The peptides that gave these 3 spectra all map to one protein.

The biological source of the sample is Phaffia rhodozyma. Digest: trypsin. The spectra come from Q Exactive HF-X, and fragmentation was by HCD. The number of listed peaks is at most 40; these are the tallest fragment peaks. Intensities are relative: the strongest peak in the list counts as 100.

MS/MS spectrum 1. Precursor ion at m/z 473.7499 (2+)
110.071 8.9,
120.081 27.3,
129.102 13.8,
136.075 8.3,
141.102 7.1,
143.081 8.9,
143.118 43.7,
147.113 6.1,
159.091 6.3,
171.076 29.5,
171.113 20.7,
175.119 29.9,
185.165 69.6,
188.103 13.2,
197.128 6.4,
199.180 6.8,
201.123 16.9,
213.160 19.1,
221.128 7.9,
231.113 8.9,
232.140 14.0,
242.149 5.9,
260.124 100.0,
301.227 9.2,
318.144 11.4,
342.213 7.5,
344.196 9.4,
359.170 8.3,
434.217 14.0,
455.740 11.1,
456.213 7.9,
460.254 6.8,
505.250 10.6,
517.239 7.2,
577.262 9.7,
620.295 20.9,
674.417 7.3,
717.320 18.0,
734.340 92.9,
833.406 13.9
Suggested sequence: LVNWC[+57.0215]VR (confident, 99%)
Fragment ions: immonium W at 159.091, y1 at 175.119, a2 at 185.165, b2 at 213.160, y3 at 434.217, y4 at 620.295, y5-17 at 717.320, y5 at 734.340, y6 at 833.406

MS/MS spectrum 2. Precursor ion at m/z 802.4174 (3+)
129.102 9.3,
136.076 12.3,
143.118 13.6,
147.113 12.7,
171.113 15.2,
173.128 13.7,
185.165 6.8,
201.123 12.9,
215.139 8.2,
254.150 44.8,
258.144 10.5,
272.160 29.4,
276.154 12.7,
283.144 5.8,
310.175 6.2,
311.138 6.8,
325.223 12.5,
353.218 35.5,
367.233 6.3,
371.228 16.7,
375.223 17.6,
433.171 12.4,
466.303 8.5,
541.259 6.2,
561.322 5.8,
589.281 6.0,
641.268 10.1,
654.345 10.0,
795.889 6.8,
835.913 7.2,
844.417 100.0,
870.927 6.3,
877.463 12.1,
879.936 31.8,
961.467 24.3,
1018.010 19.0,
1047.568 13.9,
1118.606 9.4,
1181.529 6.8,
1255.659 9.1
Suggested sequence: GLTVLYAPGYDHAGISTQSVVEK (confident, 99%)
Fragment ions: y1-18 at 129.102, immonium Y at 136.076, a2 at 143.118, y1 at 147.113, b2 at 171.113, int TV-28 at 173.128, int TV at 201.123, int LT at 215.139, b3-18 at 254.150, y2-18 at 258.144, b3 at 272.160, y2 at 276.154, b4-18 at 353.218, b4 at 371.228, y3 at 375.223, int PGYD at 433.171, b5-18 at 466.303, y5 at 561.322, int PGYDHA at 641.268, y15^2+ at 795.889, y16^2+ at 844.417, y17-18^2+ at 870.927, y8 at 877.463, y17^2+ at 879.936, y18^2+ at 961.467, y19^2+ at 1018.010, y10 at 1047.568, y11 at 1118.606, y12 at 1255.659

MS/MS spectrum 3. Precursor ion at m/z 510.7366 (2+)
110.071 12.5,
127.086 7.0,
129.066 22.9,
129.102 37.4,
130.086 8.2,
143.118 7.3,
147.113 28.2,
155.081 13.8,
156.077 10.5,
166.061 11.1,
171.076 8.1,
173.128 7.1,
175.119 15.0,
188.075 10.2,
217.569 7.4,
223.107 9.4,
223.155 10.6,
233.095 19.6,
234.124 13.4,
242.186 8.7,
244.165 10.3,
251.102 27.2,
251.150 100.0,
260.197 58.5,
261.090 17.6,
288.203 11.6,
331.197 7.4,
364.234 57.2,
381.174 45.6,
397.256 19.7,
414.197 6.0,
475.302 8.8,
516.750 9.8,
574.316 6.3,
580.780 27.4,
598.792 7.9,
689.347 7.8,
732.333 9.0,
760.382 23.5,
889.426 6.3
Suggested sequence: MEADGSVSPK (confident, 99%)
Fragment ions: y1-18 at 129.102, y1-17 at 130.086, y1 at 147.113, a2 at 233.095, y2 at 244.165, b2 at 261.090, y3 at 331.197, y6 at 574.316, y7 at 689.347, y8 at 760.382, y9 at 889.426

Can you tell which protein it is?
Valine--tRNA ligase, mitochondrial (A0A0F7SVW6).

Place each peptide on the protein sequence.
MEADGSVSPK (144-153), GLTVLYAPGYDHAGISTQSVVEK (191-213), LVNWCVR (293-299).

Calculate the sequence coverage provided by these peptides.
40 of 1077 residues covered (4%).